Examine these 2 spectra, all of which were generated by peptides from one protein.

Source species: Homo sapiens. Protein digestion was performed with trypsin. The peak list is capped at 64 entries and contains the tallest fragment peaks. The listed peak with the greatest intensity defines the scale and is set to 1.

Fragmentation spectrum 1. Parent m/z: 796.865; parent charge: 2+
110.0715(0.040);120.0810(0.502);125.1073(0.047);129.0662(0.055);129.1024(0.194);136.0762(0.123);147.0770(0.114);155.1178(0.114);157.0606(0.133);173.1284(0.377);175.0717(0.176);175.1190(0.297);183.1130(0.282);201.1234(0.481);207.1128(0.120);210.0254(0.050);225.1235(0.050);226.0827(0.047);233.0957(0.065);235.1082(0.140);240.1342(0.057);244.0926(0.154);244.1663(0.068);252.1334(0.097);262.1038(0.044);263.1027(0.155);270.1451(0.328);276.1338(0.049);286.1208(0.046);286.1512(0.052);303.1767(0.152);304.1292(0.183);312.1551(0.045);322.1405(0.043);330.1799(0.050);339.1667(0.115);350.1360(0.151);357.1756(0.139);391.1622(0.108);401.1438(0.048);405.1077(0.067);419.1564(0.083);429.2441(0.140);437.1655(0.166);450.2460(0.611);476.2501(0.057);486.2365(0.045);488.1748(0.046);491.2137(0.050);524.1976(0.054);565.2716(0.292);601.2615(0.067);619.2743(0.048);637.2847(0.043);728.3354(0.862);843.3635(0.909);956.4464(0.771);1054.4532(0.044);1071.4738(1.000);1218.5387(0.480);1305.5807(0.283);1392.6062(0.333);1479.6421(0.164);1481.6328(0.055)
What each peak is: 175.1190: y1 +R | 303.1767: y2 +Q | 450.2460: y3 +F | 565.2716: y4 +D | 728.3354: y5 +Y | 843.3635: y6 +D | 956.4464: y7 +L | 1071.4738: y8 +D | 1218.5387: y9 +F | 1305.5807: y10 +S | 1392.6062: y11 +S | 1479.6421: y12 +S | 201.1234: b2 +LS | 637.2847: b6 | 286.1512: y2-NH3 | 1054.4532: y8-NH3 | 601.2615: y9-NH3^2+ | 183.1130: b2-H2O | 270.1451: b3-H2O | 357.1756: b4-H2O | 619.2743: b6-H2O | 173.1284: a2 | 147.0770: int. SS-CO | 157.0606: int. SS-H2O | 175.0717: int. SS | 207.1128: int. SF-CO | 235.1082: int. SF | 244.0926: int. SSS-H2O | 262.1038: int. SSS | 263.1027: int. FD | 276.1338: int. FQ | 304.1292: int. SSF-H2O | 322.1405: int. SSF | 350.1360: int. SFD | 391.1622: int. DFQ | 437.1655: int. SSFD | 491.2137: int. FDLD | 120.0810: immonium F | 136.0762: immonium Y
Call: LSSSFDLDYDFQR 99%

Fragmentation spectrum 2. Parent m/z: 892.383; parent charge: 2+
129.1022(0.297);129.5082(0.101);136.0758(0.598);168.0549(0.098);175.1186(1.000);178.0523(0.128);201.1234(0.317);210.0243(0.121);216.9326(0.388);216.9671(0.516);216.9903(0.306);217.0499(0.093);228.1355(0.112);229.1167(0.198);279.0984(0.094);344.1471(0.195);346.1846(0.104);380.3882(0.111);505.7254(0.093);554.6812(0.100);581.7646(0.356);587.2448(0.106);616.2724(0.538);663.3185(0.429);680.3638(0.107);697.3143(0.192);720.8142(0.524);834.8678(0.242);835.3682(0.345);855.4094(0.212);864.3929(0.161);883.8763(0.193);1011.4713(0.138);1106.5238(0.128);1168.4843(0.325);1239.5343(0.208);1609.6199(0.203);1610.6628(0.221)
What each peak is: 175.1186: y1 +R | 616.2724: y4 +YYD | 581.7646: y8^2+ | 720.8142: y10^2+ +YD | 834.8678: y12^2+ +LD | 229.1167: b2 +DL | 344.1471: b3 +D | 1168.4843: b9 | 1609.6199: b12 +YYD | 201.1234: a2 | 883.8763: prec-NH3^2+ | 279.0984: int. DY | 136.0758: immonium Y | 835.3682: y12^2+ isotope
Call: DLDYDFQRDYYDR 99%

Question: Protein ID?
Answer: Heterogeneous nuclear ribonucleoproteins C1/C2 (HNRNPC, P07910).

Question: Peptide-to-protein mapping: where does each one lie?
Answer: LSSSFDLDYDFQR (118-130), DLDYDFQRDYYDR (123-135).

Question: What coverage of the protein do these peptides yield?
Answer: The peptides include 18 of the 306 residues of the protein (6%).